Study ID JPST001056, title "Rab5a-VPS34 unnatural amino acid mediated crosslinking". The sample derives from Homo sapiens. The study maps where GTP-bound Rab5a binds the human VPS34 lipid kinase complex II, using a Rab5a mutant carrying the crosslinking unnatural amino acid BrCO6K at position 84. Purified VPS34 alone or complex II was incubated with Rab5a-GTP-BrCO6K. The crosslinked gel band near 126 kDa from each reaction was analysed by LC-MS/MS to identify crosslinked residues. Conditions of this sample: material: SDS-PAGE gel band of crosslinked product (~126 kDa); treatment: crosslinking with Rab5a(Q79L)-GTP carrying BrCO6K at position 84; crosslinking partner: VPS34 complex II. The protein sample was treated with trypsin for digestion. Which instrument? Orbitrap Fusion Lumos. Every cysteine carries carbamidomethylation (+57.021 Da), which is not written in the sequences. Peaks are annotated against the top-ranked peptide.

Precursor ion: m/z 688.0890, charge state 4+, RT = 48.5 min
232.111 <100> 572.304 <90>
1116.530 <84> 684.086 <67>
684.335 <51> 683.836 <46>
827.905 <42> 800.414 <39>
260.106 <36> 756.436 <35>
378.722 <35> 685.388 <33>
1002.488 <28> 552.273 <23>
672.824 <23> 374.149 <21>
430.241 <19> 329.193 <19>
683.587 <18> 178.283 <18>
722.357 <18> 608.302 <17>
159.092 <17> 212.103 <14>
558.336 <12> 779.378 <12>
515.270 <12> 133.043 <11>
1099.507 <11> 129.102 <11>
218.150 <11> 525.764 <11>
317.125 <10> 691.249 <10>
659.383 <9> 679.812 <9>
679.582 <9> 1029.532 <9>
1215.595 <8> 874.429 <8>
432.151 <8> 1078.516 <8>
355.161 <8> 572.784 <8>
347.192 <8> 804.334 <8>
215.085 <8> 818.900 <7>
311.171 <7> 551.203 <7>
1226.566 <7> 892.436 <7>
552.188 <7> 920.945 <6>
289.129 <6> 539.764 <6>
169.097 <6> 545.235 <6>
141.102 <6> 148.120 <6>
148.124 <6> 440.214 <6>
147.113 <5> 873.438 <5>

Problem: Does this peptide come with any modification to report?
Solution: None to report.

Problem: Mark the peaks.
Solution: 159.092 = immonium W, 289.129 = a3, 311.171 = int(PNV), 317.125 = b3, 329.193 = y3, 378.722 = y7++, 430.241 = y4, 440.214 = int(PNVE), 515.270 = y10++, 539.764 = b9-NH3++, 551.203 = b5-H2O, 552.188 = b5-NH3, 552.273 = y16+++, 558.336 = y5, 572.784 = y11++, 608.302 = y12++, 659.383 = y6, 672.824 = y13++, 683.587 = precursor-H2O++++, 683.836 = precursor-NH3++++, 684.086 = precursor-NH3++++ M+1, 684.335 = precursor-NH3++++ M+2, 722.357 = y14++, 756.436 = y7, 779.378 = y15++, 818.900 = y16-H2O++, 827.905 = y16++, 874.429 = y24+++, 892.436 = b8-NH3, 920.945 = y17++, 1029.532 = y10, 1078.516 = b9-NH3, 1215.595 = y12

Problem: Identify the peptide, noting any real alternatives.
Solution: QGMHDLKVWPNVEADGSEPTKTPGR
Conf.: firm